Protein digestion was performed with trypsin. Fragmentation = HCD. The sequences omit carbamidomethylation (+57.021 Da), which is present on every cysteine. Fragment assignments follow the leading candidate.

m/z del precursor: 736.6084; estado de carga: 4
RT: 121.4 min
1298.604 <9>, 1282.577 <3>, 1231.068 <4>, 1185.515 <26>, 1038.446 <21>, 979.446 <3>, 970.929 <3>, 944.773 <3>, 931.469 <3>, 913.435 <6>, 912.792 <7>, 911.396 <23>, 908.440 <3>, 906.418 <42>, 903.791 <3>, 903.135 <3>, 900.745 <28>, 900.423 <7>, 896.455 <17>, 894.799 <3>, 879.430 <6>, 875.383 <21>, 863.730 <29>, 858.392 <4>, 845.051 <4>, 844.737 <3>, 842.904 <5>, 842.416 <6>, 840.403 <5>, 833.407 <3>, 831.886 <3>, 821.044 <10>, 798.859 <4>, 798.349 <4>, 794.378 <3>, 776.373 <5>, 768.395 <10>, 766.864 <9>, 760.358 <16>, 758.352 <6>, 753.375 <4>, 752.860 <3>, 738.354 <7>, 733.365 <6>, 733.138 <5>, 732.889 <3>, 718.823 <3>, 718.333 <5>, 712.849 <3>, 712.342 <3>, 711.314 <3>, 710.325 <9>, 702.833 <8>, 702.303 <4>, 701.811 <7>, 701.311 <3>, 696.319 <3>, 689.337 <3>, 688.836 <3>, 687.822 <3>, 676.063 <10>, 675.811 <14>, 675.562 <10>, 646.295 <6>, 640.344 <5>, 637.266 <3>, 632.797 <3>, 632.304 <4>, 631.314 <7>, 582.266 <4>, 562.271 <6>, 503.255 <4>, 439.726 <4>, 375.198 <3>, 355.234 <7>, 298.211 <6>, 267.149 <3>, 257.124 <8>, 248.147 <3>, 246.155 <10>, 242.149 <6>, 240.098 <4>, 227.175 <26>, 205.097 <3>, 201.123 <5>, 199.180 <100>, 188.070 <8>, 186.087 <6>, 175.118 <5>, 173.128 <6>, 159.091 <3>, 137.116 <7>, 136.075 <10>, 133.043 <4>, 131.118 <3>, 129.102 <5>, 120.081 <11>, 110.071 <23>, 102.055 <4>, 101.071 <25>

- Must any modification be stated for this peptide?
  Yes, it carries deamidation on N19.

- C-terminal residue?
  R, that is, arginine.

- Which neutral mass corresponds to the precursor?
  Taking the proton mass 1.00728 off the m/z and then multiplying by 4 gives 2942.404 Da.

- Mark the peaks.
  175.118 = y1, 246.155 = y2, 375.198 = y3, 503.255 = y4, 631.314 = y5, 760.358 = y6, 875.383 = y7, 1038.446 = y8, 1185.515 = y9, 1298.604 = y10, 718.333 = y11(2+), 798.349 = y12(2+), 911.396 = y14(2+), 1231.068 = y20(2+), 821.044 = y20(3+), 863.730 = y22(3+), 906.418 = y23(3+), 227.175 = b2, 355.234 = b3, 199.180 = a2, 186.087 = QG internal, 242.149 = IQ internal, 257.124 = QQ internal, 640.344 = PTIRGD internal, 101.071 = immonium Q, 102.055 = immonium E, 110.071 = immonium H, 120.081 = immonium F, 133.043 = immonium C(cam), 136.075 = immonium Y

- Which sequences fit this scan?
  LIQGAPTIRGDPECHLFYN(+0.98)EQQEAR
Confidence in the match: almost certain

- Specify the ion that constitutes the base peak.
  m/z 199.180 is due to a2, that is, the first 2 residues (LI), charge 1+, minus CO.